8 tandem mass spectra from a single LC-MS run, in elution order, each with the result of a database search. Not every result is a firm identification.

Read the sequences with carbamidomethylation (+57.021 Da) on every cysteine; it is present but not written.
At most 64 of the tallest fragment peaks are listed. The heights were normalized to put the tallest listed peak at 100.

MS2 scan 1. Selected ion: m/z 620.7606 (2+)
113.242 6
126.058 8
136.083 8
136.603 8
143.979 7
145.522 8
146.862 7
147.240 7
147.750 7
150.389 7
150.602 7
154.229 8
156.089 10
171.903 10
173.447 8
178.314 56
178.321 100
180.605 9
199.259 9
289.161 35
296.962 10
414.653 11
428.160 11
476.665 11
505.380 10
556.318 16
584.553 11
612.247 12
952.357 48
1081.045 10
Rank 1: unidentified
Observed mass: 1239.507 Da

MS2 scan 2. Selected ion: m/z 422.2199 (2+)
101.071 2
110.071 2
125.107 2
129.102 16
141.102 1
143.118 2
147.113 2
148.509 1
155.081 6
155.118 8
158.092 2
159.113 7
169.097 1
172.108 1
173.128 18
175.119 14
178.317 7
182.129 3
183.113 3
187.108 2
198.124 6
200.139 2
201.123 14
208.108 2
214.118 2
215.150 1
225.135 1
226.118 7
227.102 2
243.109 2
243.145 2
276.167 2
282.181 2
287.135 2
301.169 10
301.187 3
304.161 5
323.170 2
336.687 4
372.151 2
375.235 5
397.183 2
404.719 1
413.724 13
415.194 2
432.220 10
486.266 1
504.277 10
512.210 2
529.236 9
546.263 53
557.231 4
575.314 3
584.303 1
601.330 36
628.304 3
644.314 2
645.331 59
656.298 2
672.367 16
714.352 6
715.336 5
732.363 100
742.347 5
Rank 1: KDNGNPAK, probability 0.80
Observed mass: 842.425 Da
What each peak is:
y1	147.113
y5	486.266
y7	715.336
b4	415.194
b5	529.236
y1-H2O	129.102
y2-H2O	200.139
y2-NH3	201.123
b2-H2O	226.118
b2-NH3	227.102
b4-H2O	397.183
b5-NH3	512.210

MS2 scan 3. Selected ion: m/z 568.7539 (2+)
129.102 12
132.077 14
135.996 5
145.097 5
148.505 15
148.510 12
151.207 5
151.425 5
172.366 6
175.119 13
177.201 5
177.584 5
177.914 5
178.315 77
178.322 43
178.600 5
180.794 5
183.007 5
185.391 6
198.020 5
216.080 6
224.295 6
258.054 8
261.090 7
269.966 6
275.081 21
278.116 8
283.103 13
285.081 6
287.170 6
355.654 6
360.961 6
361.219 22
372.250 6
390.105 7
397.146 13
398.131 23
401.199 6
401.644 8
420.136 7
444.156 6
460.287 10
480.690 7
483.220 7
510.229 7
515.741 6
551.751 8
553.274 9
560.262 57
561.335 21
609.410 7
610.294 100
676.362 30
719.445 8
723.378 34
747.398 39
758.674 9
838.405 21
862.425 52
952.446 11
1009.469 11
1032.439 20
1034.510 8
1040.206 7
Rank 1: no confident match
Observed mass: 1135.493 Da
Several fragments fit a peptide of similar m/z: QGNDIGSQYR, charge 2, m/z 569.27; its peaks: y1 175.119, y4 553.274, y5 610.294, y6 723.378, y7 838.405, y8 952.446, y9 1009.469

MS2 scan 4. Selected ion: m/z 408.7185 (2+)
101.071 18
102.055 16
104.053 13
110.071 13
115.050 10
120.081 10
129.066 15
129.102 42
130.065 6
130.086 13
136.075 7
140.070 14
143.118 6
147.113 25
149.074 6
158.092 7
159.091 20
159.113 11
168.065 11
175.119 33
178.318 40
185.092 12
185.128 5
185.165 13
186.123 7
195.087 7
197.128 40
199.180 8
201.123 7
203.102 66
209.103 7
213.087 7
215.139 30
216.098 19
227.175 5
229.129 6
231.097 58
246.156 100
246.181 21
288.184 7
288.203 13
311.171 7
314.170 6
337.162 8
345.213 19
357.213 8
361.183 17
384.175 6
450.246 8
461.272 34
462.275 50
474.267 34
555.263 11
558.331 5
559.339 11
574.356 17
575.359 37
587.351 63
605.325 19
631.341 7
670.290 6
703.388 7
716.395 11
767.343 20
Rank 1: no peptide assigned
Observed mass: 815.422 Da

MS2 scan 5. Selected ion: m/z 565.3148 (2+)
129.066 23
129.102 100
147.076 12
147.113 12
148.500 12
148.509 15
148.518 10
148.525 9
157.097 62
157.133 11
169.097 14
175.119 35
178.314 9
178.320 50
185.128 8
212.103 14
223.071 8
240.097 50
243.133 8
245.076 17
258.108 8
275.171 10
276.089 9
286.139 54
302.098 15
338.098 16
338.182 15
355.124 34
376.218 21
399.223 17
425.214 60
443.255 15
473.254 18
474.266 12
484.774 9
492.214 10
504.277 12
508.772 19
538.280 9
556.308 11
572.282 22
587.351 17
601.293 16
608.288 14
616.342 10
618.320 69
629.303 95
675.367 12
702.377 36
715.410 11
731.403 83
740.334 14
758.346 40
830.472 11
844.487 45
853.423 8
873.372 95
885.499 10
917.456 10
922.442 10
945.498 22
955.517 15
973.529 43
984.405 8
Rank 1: GVELINQTQK, probability 0.99
Modified residues: none
Backbone bonds with an ion: 8 of 9
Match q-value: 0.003
Observed mass: 1128.615 Da
What each peak is:
y1	147.113
y2	275.171
y3	376.218
y4	504.277
y5	618.320
y6	731.403
y7	844.487
y8	973.529
b2	157.097
b3	286.139
b4	399.223
y5-NH3	601.293
y8-H2O	955.517
a2	129.102
parent-H2O^2+	556.308
Likely co-fragmented peptide: EQDEGFSYR, charge 2, m/z 565.74; its peaks: y1 175.119, b2 258.108, y2 338.182, y3 425.214, y4 572.282, y5 629.303, y6 758.346, y7 873.372

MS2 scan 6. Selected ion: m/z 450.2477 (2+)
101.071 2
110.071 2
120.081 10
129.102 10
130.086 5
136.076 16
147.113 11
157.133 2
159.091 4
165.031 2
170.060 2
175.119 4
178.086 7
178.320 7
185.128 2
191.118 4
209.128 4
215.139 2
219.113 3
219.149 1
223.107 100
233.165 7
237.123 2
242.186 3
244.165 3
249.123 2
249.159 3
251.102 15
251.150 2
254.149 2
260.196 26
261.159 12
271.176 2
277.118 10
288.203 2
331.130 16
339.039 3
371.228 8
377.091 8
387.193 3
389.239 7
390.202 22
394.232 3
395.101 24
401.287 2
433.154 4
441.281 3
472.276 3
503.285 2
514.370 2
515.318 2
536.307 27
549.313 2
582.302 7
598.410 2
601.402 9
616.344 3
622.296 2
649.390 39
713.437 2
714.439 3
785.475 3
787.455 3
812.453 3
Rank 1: SYIFELK, probability 0.95
Modified residues: none
Backbone bonds with an ion: 6 of 6
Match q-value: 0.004
Observed mass: 898.481 Da
What each peak is:
y1	147.113
y2	260.196
y3	389.239
y4	536.307
y5	649.390
y6	812.453
b2	251.102
y1-H2O	129.102
y1-NH3	130.086
y2-H2O	242.186
y3-H2O	371.228
a2	223.107
internal IF-CO	233.165
internal FE-CO	249.123
internal IF	261.159
internal FE	277.118
internal IFE	390.202
internal IFEL	503.285
imm F	120.081
imm Y	136.076

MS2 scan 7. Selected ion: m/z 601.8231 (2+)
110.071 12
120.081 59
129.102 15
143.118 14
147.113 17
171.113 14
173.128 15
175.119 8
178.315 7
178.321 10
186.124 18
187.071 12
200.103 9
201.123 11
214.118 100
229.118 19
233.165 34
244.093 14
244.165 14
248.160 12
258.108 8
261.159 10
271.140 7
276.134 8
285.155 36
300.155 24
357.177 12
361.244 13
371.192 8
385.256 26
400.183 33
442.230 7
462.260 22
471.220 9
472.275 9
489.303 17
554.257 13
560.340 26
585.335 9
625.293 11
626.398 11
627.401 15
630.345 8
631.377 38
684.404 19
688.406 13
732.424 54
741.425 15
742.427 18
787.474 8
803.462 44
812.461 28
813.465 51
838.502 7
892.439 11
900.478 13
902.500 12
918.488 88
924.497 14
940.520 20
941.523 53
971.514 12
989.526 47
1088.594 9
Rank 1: no reliable match
Observed mass: 1201.632 Da

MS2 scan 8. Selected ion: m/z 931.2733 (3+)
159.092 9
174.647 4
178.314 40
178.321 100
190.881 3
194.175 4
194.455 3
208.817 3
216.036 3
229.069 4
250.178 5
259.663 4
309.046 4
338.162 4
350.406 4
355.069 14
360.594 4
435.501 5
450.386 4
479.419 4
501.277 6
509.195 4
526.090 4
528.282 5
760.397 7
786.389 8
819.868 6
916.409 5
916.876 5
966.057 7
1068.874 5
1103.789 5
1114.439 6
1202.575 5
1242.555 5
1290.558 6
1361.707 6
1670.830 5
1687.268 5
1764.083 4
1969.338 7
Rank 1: unidentified
Observed mass: 2790.798 Da

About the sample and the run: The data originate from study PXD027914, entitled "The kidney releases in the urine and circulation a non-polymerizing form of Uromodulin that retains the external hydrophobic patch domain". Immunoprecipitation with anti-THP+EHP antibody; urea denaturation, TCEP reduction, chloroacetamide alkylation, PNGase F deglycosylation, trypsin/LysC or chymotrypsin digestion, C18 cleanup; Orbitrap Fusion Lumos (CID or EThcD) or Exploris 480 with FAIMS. The peptides come from proteins digested with trypsin. Fragmentation = HCD.